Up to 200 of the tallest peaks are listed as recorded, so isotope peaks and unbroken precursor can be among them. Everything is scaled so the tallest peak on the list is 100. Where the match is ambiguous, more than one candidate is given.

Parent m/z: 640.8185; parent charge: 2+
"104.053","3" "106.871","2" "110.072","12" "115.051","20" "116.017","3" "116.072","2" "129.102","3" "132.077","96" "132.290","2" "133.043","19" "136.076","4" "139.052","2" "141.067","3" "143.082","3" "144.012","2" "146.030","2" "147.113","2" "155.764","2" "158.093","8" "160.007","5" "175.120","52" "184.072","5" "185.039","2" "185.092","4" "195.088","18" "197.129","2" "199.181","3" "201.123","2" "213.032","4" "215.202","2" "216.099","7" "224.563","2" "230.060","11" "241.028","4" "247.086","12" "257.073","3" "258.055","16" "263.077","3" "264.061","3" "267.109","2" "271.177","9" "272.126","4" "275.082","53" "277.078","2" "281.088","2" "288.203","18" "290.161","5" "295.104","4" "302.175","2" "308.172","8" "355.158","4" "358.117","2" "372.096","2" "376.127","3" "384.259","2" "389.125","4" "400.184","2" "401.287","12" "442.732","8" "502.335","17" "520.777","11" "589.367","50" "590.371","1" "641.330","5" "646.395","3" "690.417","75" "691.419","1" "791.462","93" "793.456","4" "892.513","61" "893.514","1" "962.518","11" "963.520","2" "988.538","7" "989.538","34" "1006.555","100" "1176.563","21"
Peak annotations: 175.120 = y1, 288.203 = y2, 401.287 = y3, 502.335 = y4, 589.367 = y5, 690.417 = y6, 791.462 = y7, 892.513 = y8, 1006.555 = y9, 275.082 = b2, 389.125 = b3, 158.093 = y1-17, 271.177 = y2-17, 384.259 = y3-17, 988.538 = y9-18, 989.538 = y9-17, 257.073 = b2-18, 258.055 = b2-17, 372.096 = b3-17, 247.086 = a2, 216.099 = int(NT), 358.117 = int(C[Carbamidomethyl]NT-18), 376.127 = int(C[Carbamidomethyl]NT), 133.043 = immonium C(cam), 590.371 = y5 M+1, 691.419 = y6 M+1, 893.514 = y8 M+1
Peptide: NC[Carbamidomethyl]NTTTSTIIR [99%]
Mods: carbamidomethylation on C2; Elemental formula: C50H89N17O20S; Precursor mass error: +2.7 ppm; Share of listed intensity explained: 67%; Cleavages seen: 9 of 10; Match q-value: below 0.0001; Order taken from the database: N1-C2

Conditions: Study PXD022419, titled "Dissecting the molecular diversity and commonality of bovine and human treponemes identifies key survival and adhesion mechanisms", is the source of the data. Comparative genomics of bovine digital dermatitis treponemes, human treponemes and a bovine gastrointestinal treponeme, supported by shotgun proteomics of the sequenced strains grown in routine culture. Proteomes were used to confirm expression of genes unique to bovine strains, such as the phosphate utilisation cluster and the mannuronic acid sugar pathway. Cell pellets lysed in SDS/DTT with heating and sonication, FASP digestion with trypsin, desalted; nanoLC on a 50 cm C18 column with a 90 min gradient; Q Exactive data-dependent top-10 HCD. Sample details: material: cell pellet. Peptides were generated by digestion with trypsin. Acquisition was done on Q Exactive.